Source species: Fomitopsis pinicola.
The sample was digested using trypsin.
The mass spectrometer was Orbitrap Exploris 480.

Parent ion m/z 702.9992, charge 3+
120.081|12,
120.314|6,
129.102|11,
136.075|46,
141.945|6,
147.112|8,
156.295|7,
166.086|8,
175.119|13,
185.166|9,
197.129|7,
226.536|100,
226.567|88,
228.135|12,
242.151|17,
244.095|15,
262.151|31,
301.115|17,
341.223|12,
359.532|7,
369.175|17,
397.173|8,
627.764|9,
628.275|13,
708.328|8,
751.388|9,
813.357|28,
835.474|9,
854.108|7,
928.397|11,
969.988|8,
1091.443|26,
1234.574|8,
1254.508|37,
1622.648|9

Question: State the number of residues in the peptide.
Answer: Peptide length = 19 residues.

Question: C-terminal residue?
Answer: Arginine, symbol R.

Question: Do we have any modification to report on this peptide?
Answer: The answer is no.

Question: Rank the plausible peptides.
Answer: QDGLVGALVYYDGQHNDSR
Assignment confidence: near certain
Next best: nothing close

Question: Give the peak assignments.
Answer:
136.075	Y immonium
1254.508	y10
262.151	y2
813.357	y7
1091.443	y9
242.151	int(GAL)
301.115	b3
244.095	b2
175.119	y1
628.275	y5
228.135	int(VGA)
928.397	y8
835.474	b9-H2O
627.764	y10++
397.173	b4-NH3

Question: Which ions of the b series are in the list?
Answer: b2 and b3.

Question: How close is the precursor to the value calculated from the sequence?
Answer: The mass error is -0.4 ppm, as the calculated m/z is 702.9995.

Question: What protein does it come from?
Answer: Glycerol-3-phosphate dehydrogenase (DAEQUDRAFT_730996, A0A165MKW2, Daedalea quercina), residues 221 to 239; it is shared, with other genes numbering 1.